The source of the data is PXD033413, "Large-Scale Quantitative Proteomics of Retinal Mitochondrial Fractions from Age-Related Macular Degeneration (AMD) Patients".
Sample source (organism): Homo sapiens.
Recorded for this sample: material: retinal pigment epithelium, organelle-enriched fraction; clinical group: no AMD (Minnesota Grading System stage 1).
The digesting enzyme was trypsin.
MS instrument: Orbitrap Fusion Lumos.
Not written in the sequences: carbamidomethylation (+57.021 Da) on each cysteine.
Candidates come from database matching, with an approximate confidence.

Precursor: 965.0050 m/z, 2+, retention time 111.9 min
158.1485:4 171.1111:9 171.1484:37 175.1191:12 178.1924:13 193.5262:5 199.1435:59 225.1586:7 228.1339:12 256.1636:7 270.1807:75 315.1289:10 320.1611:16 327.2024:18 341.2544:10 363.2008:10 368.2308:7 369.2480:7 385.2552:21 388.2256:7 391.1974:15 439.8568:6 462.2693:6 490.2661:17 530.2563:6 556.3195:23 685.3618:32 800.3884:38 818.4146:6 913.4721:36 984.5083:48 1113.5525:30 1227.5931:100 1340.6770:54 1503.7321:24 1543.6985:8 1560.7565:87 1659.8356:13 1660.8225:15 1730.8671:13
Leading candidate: VVAVGYINEAIDEGNPLR 0.99
Modifications: none
Chemical formula: C85H137N23O28
Calculated monoisotopic mass: 1928.0003 Da
Backbone bonds with an ion: 14 of 17
From protein: Ras GTPase-activating-like protein IQGAP2 (IQGAP2, Q13576)
Location: 454-471
Protein's organism: Homo sapiens
Precursor neutral mass: 1927.995 Da
Assigned peaks: 171.1111 -> int. VA, 171.1484 -> a2, 175.1191 -> y1, 199.1435 -> b2, 228.1339 -> int. IN, 270.1807 -> b3, 315.1289 -> int. NEA, 320.1611 -> int. VGY, 327.2024 -> int. VAVG, 341.2544 -> a4, 368.2308 -> y3-NH3, 369.2480 -> b4, 385.2552 -> y3, 391.1974 -> int. YIN, 556.3195 -> y5, 685.3618 -> y6, 800.3884 -> y7, 913.4721 -> y8, 984.5083 -> y9, 1113.5525 -> y10, 1227.5931 -> y11, 1340.6770 -> y12, 1503.7321 -> y13, 1560.7565 -> y14, 1659.8356 -> y15, 1730.8671 -> y16